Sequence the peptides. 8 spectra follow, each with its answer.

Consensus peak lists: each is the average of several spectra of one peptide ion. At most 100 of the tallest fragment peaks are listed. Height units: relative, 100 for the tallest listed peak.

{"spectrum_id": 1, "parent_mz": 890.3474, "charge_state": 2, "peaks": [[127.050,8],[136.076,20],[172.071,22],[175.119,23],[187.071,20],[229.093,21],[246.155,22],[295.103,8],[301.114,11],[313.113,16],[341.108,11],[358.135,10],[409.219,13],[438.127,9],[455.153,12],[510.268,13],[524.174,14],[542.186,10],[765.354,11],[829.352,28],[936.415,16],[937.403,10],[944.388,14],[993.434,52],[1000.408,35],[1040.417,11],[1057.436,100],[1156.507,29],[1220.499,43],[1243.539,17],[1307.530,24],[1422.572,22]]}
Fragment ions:
175.119	y1
246.155	y2
409.219	y3
510.268	y4
829.352	y7
1000.408	y9
1057.436	y10
1220.499	y11
1307.530	y12
172.071	b2
229.093	b3
358.135	b4
765.354	y7-CH4SO
936.415	y9-CH4SO
993.434	y10-CH4SO
1040.417	y10-NH3
1156.507	y11-CH4SO
1243.539	y12-CH4SO
341.108	b4-NH3
455.153	b5-H2O
542.186	b6-H2O
187.071	GE internal
301.114	NGE internal
136.076	imm. Y
937.403	y9-CH4SO isotope
Candidate: GNGEN(deam)SYGGNGDM(ox)TYAR, 99%
Explained intensity: 87%; Organism: Escherichia coli

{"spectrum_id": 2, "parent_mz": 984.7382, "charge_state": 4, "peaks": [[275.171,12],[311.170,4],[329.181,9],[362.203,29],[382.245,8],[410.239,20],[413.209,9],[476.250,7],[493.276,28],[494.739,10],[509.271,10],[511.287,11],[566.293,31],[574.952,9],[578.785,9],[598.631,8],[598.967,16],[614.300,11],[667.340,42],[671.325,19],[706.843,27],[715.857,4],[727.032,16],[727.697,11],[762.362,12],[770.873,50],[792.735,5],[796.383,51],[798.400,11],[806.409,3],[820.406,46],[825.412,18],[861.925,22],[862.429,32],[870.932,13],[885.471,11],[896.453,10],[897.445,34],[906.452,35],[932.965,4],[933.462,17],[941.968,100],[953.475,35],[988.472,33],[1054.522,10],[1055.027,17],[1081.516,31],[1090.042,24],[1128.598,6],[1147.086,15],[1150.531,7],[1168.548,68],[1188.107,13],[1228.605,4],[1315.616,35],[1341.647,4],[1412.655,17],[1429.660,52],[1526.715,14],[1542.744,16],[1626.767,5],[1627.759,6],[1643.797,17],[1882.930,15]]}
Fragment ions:
275.171	y3
362.203	y4
509.271	y5
566.293	y6
667.340	y7
796.383	y8
1081.516	y11
1168.548	y12
1315.616	y13
825.412	b7
413.209	b7++
988.472	b8
494.739	b8++
578.785	b10++
614.300	b11++
1341.647	b12
671.325	b12++
706.843	b13++
770.873	b14++
820.406	b15++
870.932	b16++
906.452	b17++
1882.930	b18
941.968	b18++
1054.522	b20++
1090.042	b21++
727.032	b21+++
798.400	b23+++
1150.531	y12-H2O
1626.767	y16-H2O
1627.759	y16-NH3
762.362	b14-NH3++
861.925	b16-H2O++
897.445	b17-H2O++
932.965	b18-H2O++
933.462	b18-NH3++
1188.107	b23-H2O++
311.170	QVT-H2O internal
329.181	QVT internal
410.239	PQAI internal
511.287	PQAIT internal
862.429	b16-H2O++ isotope
1055.027	b20++ isotope
Candidate: HAHLTHQYPAANAQVTAAPQAITLN(deam)FSEGVETGFSGAK, 98%
Explained intensity: 77%; Organism: Escherichia coli

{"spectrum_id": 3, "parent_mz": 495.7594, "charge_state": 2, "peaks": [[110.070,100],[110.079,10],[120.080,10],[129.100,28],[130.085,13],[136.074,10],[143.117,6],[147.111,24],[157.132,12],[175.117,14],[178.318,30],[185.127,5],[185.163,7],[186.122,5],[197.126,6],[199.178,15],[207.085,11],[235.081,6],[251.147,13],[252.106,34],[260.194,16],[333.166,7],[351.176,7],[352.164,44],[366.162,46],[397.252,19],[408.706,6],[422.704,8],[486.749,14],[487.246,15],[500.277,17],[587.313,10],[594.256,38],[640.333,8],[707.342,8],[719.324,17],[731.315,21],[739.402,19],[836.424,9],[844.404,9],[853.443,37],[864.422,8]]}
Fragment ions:
147.111	y1
260.194	y2
397.252	y3
640.333	y5
739.402	y6
853.443	y7
252.106	b2
351.176	b3
594.256	b5
731.315	b6
366.162	b6++
844.404	b7
422.704	b7++
129.100	y1-H2O
130.085	y1-NH3
836.424	y7-NH3
235.081	b2-NH3
333.166	b3-H2O
486.749	prec-H2O++
487.246	prec-NH3++
251.147	HL internal
110.070	imm. H
Candidate: HNVQDHLK, 99%
Explained intensity: 66%; Organism: Escherichia coli

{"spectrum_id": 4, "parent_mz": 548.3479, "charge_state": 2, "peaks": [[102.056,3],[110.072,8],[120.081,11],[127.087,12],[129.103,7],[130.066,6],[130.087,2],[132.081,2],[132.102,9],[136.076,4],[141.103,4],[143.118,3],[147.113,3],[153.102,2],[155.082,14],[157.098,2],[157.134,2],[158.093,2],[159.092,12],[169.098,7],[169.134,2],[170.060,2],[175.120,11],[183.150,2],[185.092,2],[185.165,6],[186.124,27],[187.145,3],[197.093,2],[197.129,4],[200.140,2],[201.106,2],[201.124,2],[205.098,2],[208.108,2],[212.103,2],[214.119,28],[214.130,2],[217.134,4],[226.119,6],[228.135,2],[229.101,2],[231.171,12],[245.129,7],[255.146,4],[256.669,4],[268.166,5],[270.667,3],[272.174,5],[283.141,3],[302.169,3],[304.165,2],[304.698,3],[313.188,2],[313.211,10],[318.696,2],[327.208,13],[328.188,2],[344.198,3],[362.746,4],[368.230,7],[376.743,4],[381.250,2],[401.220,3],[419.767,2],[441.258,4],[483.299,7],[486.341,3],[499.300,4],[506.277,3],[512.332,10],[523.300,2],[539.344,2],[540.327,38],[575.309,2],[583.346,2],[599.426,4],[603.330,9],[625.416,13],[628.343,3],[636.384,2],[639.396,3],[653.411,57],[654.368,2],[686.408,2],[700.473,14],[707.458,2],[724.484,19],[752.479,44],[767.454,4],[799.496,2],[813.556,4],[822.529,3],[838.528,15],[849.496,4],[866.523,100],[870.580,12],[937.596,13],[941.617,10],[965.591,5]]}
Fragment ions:
175.120	y1
486.341	y4
599.426	y5
700.473	y6
813.556	y7
870.580	y8
941.617	y9
155.082	b2
226.119	b3
283.141	b4
158.093	y1-NH3
208.108	b3-H2O
127.087	a2
255.146	a4
539.344	prec-H2O++
Candidate: GPAGLTIVIVR, 90%
Explained intensity: 14%; Organism: Escherichia coli

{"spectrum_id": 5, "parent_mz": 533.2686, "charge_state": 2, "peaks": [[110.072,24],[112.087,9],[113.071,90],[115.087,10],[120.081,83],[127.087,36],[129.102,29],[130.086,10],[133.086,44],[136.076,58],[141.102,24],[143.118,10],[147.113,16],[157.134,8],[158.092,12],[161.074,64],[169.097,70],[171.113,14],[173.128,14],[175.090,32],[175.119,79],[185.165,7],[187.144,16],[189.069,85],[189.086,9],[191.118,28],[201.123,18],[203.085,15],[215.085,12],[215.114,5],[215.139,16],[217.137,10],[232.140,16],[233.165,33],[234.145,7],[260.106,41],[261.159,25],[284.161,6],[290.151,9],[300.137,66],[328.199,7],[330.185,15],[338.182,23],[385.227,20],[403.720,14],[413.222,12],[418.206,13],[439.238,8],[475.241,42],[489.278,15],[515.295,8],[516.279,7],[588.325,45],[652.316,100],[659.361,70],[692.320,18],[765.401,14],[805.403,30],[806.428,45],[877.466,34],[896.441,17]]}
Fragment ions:
175.119	y1
338.182	y2
475.241	y3
588.325	y4
659.361	y5
330.185	y5++
806.428	y6
403.720	y6++
877.466	y7
439.238	y7++
189.069	b2
260.106	b3
158.092	y1-NH3
161.074	a2
175.090	MA-CO internal
203.085	MA internal
290.151	AFA internal
110.072	imm. H
112.087	imm. R-NH3
120.081	imm. F
136.076	imm. Y
Candidate: GMAFALHYR, 99%
Explained intensity: 47%; Organism: Escherichia coli

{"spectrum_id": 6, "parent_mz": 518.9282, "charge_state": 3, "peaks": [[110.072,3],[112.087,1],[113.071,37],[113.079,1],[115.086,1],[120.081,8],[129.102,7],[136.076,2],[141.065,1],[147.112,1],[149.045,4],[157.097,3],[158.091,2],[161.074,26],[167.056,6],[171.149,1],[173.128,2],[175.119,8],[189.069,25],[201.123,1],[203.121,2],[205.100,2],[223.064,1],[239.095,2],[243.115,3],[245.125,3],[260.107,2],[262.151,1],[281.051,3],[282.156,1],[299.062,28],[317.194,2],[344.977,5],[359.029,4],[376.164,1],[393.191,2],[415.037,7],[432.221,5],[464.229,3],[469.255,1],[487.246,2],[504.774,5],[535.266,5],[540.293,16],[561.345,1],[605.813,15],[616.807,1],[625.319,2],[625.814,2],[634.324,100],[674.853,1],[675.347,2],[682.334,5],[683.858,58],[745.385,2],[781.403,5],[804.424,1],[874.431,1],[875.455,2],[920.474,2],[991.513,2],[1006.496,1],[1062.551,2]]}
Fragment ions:
175.119	y1
262.151	y2
393.191	y3
464.229	y4
535.266	y5
682.334	y6
781.403	y7
469.255	y8++
504.774	y9++
540.293	y10++
605.813	y11++
634.324	y12++
683.858	y13++
189.069	b2
158.091	y1-NH3
245.125	y2-NH3
376.164	y3-NH3
920.474	y8-NH3
991.513	y9-NH3
1062.551	y10-NH3
625.319	y12-H2O++
625.814	y12-NH3++
674.853	y13-H2O++
675.347	y13-NH3++
161.074	a2
129.102	VG-CO internal
157.097	VG internal
260.107	GMA internal
112.087	imm. R-NH3
120.081	imm. F
Candidate: GMVGMAARVFAAMSR, 99%
Explained intensity: 69%; Organism: Escherichia coli

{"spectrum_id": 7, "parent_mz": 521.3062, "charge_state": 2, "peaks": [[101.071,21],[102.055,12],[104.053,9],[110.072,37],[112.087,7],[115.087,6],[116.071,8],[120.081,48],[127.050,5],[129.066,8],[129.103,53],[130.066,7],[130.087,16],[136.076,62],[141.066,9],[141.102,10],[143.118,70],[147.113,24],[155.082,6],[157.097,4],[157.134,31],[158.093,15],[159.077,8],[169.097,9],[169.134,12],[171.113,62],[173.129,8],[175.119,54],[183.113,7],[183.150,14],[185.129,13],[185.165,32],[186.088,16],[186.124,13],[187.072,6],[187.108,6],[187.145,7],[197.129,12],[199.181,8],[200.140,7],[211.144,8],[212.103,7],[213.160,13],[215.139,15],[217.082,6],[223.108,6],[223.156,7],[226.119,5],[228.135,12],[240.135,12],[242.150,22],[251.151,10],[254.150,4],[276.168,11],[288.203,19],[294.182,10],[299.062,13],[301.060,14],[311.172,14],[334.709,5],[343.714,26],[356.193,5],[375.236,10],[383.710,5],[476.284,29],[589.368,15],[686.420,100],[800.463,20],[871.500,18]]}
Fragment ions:
175.119	y1
276.168	y2
375.236	y3
476.284	y4
589.368	y5
686.420	y6
343.714	y6++
800.463	y7
871.500	y8
171.113	b2
242.150	b3
356.193	b4
158.093	y1-NH3
334.709	y6-H2O++
143.118	a2
112.087	imm. R-NH3
Candidate: GLANPLTVTR, 99%
Explained intensity: 39%; Organism: Escherichia coli

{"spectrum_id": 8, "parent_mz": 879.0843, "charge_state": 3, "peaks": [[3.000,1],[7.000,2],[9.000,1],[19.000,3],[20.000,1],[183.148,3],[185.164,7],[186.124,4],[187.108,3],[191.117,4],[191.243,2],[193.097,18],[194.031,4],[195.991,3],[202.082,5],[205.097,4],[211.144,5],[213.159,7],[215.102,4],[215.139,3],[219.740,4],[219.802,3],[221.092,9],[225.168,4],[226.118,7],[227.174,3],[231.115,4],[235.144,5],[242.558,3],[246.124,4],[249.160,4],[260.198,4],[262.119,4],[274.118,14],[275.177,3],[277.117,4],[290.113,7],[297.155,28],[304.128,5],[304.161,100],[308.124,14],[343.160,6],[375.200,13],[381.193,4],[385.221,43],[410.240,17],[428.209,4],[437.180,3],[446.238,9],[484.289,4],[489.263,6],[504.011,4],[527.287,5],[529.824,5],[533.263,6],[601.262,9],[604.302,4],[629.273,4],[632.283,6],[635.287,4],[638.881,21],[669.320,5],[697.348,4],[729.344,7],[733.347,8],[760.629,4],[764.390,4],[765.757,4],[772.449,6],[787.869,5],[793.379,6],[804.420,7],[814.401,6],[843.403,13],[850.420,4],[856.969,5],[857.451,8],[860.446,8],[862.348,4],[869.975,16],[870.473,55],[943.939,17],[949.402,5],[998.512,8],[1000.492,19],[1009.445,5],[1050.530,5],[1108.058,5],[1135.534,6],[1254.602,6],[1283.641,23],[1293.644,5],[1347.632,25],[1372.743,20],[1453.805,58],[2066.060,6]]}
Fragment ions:
375.200	y4
446.238	y5
533.263	y6
604.302	y7
804.420	y9
998.512	y11
1135.534	y12
1293.644	y14
764.390	y16++
843.403	y18++
1050.530	y22++
1108.058	y23++
221.092	b2
308.124	b3
635.287	b6
215.102	y5-NH3++
290.113	b3-H2O
193.097	a2
Candidate: GYSLDVLSN(deam)TGAYASHGHSIASAGGNK, 99%
Explained intensity: 16%; Organism: Escherichia coli

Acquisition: Source organism: Escherichia coli. Precursors were fragmented using HCD.